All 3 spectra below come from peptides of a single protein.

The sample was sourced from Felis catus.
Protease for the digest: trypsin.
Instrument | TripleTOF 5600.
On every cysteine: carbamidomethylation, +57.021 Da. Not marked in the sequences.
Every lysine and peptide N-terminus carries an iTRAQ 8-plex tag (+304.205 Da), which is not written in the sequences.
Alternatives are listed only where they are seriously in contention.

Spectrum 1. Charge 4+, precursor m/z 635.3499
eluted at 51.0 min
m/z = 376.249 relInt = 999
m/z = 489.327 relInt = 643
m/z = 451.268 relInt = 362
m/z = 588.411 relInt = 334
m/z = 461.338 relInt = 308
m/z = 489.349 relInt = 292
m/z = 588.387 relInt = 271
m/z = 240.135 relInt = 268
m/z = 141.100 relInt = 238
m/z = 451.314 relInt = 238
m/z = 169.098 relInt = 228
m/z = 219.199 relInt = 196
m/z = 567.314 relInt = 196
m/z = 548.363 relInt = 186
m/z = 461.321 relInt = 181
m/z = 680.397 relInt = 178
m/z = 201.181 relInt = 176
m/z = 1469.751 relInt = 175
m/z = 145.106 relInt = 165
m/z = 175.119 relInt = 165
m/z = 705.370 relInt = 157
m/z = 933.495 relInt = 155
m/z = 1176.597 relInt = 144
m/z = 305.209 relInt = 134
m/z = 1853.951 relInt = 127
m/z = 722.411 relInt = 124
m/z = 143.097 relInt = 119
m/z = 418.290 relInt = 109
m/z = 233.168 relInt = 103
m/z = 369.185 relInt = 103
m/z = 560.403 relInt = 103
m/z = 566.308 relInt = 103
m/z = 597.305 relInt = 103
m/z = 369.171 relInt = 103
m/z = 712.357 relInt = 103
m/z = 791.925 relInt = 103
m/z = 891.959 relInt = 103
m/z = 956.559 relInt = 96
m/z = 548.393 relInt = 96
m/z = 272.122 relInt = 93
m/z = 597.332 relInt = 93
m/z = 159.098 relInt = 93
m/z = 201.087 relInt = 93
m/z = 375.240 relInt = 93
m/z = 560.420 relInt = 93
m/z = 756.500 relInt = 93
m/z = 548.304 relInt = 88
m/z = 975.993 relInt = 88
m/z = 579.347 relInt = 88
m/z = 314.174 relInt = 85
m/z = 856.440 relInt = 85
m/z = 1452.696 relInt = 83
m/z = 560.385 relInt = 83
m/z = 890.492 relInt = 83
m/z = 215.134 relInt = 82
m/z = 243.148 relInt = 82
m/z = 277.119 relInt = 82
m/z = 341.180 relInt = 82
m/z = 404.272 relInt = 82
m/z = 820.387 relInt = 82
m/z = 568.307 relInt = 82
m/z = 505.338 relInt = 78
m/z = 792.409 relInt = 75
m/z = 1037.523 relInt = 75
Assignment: ALVPAAELFESGVIDRDLYR [99%]
Ions assigned: 376.249 b1; 489.327 b2; 451.268 y3; 588.411 b3; 461.338 a2; 240.135 internal PAA; 169.098 internal PA; 1469.751 y12; 175.119 y1; 705.370 y5-NH3; 933.495 y7-NH3; 1176.597 y10-NH3; 1853.951 y16; 560.403 a3; 597.305 y10++; 791.925 y13++; 891.959 y15++; 956.559 b7; 201.087 internal AE; 756.500 b5; 975.993 y17++; 314.174 internal AEL; 856.440 y14++; 1452.696 y12-NH3; 277.119 internal FE; 820.387 y6-NH3

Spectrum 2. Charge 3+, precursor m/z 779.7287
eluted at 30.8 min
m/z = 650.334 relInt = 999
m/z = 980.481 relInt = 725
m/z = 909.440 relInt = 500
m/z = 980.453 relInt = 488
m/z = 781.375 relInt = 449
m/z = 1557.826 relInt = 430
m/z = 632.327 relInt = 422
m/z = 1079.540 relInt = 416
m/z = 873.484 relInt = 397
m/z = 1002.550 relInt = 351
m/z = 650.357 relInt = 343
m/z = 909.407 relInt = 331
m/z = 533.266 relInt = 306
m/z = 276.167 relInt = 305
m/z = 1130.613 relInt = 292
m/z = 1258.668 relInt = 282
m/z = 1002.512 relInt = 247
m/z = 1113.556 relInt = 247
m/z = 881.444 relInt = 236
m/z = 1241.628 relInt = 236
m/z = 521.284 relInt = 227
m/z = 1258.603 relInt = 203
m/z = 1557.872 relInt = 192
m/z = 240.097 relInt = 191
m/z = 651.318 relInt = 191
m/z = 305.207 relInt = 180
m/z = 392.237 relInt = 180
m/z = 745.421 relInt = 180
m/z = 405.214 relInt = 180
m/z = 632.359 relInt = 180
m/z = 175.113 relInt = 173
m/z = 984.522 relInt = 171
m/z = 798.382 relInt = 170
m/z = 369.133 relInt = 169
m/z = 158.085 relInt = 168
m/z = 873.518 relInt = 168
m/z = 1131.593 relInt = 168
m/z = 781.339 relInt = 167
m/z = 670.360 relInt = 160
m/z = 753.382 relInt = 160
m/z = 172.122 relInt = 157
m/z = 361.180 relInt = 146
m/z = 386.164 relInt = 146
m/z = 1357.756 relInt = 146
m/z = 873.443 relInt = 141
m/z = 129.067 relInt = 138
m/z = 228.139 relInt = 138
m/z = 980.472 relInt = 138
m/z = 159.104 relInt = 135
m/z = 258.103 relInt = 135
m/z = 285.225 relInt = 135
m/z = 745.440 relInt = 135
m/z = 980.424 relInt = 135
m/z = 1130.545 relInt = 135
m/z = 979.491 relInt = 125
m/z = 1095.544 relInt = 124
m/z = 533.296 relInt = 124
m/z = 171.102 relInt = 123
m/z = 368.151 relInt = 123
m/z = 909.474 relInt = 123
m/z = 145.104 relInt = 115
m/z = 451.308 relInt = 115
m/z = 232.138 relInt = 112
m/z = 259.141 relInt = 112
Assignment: SEEMQAVQQEQLVQETR [99%]
Ions assigned: 650.334 b3; 909.440 b5; 781.375 b4; 632.327 y5; 1079.540 b7; 873.484 y7; 533.266 y4; 276.167 y2; 1002.512 y8; 1113.556 y9-NH3; 1241.628 y10-NH3; 521.284 b2; 392.237 b1; 745.421 y6; 405.214 y3; 984.522 y8-H2O; 670.360 y11-H2O++; 753.382 a4; 980.472 b6; 259.141 y2-NH3

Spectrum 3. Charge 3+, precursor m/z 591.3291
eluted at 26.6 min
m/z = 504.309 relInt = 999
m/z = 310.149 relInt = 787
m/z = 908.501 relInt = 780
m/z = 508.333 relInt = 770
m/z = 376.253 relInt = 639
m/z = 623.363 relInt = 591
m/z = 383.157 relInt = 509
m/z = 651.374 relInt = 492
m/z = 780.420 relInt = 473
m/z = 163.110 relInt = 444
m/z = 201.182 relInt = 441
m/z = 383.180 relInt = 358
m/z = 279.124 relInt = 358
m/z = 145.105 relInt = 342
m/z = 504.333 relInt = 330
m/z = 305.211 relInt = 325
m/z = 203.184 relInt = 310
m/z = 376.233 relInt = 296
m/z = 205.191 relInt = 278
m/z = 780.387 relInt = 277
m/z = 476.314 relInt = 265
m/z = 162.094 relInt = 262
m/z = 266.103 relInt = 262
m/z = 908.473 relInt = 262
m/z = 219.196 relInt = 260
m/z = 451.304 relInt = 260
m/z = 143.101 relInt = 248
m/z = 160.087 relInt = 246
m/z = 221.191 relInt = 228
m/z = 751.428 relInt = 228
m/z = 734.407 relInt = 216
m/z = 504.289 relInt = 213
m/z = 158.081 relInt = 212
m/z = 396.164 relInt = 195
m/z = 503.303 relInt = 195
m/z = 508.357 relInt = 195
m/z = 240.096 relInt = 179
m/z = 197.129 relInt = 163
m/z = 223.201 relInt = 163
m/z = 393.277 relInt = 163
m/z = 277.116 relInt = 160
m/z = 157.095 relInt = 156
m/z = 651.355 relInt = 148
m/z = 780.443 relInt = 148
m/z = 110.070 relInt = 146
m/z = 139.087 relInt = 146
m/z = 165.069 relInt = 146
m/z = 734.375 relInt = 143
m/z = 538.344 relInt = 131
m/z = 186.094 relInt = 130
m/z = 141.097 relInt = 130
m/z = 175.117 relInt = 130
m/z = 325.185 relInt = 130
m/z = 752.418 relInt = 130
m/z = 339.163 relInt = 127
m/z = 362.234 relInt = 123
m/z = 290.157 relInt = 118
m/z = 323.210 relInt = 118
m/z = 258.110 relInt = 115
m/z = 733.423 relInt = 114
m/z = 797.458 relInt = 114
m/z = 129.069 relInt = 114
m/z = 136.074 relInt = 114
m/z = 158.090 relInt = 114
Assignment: AQFEQLQDGK [99%]
Ions assigned: 504.309 b2; 508.333 y2; 376.253 b1; 623.363 y3; 651.374 b3; 780.420 b4; 305.211 intact tag; 476.314 a2; 908.473 b5; 751.428 y4; 734.407 y4-NH3; 752.418 a4; 733.423 y4-H2O

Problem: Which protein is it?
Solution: Plectin (PYGM, A0ABI7VTX6).